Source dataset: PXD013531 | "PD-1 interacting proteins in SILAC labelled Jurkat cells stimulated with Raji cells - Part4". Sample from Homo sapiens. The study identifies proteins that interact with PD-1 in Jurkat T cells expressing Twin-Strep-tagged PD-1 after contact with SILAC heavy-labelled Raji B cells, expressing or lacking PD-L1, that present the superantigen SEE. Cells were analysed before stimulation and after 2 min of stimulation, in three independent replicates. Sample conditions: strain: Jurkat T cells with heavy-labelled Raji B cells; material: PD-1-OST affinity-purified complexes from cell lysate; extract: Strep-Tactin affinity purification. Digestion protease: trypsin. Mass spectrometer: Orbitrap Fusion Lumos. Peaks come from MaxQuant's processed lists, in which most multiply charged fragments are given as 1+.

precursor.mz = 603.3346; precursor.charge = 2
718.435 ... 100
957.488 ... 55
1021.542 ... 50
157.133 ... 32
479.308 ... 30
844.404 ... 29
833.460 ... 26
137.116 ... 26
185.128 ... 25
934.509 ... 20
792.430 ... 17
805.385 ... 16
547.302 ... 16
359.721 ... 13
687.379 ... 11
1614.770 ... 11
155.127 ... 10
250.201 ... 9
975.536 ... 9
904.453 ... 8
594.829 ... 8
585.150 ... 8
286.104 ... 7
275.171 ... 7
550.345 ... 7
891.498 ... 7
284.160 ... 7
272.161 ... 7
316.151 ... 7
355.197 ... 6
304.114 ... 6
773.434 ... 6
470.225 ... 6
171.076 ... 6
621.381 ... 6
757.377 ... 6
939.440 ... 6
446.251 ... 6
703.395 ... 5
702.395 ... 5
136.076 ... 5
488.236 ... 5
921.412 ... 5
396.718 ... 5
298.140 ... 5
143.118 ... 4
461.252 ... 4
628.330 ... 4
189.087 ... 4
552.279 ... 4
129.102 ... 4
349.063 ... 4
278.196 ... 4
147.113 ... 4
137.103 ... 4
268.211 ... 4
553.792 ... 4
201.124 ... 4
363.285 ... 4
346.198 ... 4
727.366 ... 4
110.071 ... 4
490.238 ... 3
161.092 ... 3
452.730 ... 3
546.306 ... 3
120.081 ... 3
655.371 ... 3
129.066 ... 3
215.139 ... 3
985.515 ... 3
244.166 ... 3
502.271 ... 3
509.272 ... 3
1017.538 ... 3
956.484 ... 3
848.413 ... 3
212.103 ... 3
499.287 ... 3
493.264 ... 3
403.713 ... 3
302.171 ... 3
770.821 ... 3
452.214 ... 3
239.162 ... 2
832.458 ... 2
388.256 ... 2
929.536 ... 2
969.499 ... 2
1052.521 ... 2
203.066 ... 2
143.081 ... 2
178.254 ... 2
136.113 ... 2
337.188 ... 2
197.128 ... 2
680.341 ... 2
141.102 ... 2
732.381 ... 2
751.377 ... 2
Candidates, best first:
- ALSTDPAAPNLK(+8), very high
Chemical formula: C46[13C]6H88N12[15N]2O18
Share of listed intensity explained: 53%
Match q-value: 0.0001
Neutral mass: 1204.655 Da
Order taken from the database: A1-L2, P9-N10
Fragment matches:
155.127	y1+ +K(+8)
268.211	y2+ +L
479.308	y4+ +PN
550.345	y5+ +A
621.381	y6+ +A
718.435	y7+ +P
359.721	y7++
833.460	y8+ +D
934.509	y9+ +T
1021.542	y10+ +S
185.128	b2+ +AL
272.161	b3+ +S
488.236	b5+ +TD
727.366	b8+ +PAA
137.116	y1-H2O+
250.201	y2-H2O+
502.271	y10-H2O++
355.197	b4-H2O+
470.225	b5-H2O+
157.133	a2+
244.166	a3+
143.081	int(AA)
161.092	int(ST-CO)
171.076	int(ST-H2O)
189.087	int(ST)
201.124	int(LS)
212.103	int(PN)
284.160	int(LST-H2O)
286.104	int(STD-H2O)
302.171	int(LST)
304.114	int(STD)
337.188	int(PAAP)